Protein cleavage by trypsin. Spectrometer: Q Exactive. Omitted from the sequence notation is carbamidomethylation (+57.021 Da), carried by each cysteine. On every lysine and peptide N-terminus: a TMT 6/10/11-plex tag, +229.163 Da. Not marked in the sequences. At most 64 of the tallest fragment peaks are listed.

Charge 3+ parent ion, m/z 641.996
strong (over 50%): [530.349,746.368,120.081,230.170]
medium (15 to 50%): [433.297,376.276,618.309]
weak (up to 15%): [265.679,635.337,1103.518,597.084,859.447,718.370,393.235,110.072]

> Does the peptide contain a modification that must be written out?
No, none to report.

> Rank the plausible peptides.
WDSQIEDGSFPGK
Assignment confidence: 0.99

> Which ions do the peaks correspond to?
376.276 is y1 | 433.297 is y2 | 530.349 is y3 | 265.679 is y3 2+ | 618.309 is b3 | 746.368 is b4 | 859.447 is b5 | 1103.518 is b7 | 718.370 is a4 | 120.081 is imm. F | 230.170 is whole tag

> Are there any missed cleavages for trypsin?
Count: 0.

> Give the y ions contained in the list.
y1, y2 and y3.

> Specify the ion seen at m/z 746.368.
The signal at m/z 746.368 is annotated b4: the first 4 residues (WDSQ), charge 1+.

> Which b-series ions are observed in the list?
b3, b4, b5 and b7.